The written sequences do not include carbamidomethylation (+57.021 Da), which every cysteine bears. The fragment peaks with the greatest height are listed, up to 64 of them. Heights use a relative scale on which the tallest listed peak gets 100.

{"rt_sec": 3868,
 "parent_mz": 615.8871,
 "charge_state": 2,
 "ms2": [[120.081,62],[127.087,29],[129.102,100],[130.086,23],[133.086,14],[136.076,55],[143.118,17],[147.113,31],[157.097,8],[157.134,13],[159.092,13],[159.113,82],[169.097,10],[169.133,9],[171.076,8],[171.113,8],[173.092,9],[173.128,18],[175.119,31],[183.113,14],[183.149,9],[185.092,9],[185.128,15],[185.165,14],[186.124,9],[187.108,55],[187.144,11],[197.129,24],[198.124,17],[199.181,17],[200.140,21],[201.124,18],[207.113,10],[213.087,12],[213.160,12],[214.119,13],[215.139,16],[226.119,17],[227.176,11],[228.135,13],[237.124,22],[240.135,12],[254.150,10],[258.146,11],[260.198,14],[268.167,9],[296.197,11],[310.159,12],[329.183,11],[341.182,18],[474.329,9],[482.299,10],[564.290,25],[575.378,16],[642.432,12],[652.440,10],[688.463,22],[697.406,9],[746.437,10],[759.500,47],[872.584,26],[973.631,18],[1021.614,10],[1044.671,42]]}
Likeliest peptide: SVATLAITTLLK
Match probability: 99%
Modified residues: none | Calculated monoisotopic mass: 1229.7595 Da | Bonds covered: 9 of 11 | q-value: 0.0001 | Measured neutral mass: 1229.760 Da
Ions assigned: y1-H2O (129.102) | y1-NH3 (130.086) | y1 (147.113) | a2 (159.113) | b2-H2O (169.097) | b2 (187.108) | b3-H2O (240.135) | b3 (258.146) | y2 (260.198) | b4-H2O (341.182) | y4 (474.329) | y5 (575.378) | y6 (688.463) | y7 (759.500) | y8 (872.584) | y9 (973.631) | y10 (1044.671)

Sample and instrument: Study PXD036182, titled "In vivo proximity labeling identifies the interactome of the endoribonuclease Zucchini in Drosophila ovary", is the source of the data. The origin of the sample is Drosophila melanogaster. Sample details: material: ovary; genotype: transgenic Zucchini-TurboID; treatment: bait: Zucchini-TurboID; extract: streptavidin-enriched biotinylated peptides. Digestion enzyme: trypsin. Acquired on Orbitrap Eclipse with HCD.